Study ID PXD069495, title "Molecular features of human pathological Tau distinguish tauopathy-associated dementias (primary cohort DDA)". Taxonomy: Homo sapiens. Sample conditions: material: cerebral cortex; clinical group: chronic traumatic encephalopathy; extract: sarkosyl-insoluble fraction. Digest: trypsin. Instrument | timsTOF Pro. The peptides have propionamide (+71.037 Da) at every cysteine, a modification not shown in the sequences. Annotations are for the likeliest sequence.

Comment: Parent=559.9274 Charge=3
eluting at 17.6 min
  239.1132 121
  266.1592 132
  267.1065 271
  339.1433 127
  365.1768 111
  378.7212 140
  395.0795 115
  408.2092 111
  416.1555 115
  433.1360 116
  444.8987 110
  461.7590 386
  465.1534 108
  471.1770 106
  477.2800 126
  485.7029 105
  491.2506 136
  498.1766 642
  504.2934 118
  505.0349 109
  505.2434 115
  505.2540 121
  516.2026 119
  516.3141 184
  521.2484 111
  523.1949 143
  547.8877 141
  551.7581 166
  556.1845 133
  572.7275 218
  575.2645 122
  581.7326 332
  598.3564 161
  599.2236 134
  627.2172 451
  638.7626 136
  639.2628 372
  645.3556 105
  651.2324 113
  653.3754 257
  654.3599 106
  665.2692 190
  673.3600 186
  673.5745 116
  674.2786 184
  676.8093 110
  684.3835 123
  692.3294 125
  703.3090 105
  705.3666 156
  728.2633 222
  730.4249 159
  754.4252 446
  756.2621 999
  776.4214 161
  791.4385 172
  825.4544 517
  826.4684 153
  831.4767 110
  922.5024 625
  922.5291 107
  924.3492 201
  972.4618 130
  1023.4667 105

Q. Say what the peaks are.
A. y5 at 516.31 | y6 at 653.38 | y7 at 754.43 | y8 at 825.45 | y9 at 922.50 | y9^2 at 461.76 | b2 at 267.11 | b4 at 498.18 | b5 at 627.22 | b6 at 756.26 | b8 at 924.35 | b10^2 at 581.73 | b11^2 at 638.76 | b12^2 at 674.28 | b10-H2O^2 at 572.73 | b12-H2O^2 at 665.27 | a2 at 239.11 | a5 at 599.22 | a6 at 728.26 | internal CEE at 433.14 | internal PATHN at 521.25

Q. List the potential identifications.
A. HEGCEEPATHNALAK
Match confidence: 99%
Competing matches: none found

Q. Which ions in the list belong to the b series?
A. b2, b4, b5, b6, b8, b10, b11 and b12.

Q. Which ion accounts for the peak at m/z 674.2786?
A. The signal at m/z 674.2786 corresponds to b12^2, namely the first 12 residues (HEGCEEPATHNA), charge 2+.

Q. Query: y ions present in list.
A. y5, y6, y7, y8 and y9.

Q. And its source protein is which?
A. Clathrin heavy chain 1 (CLTC, Q00610), residues 867 to 881.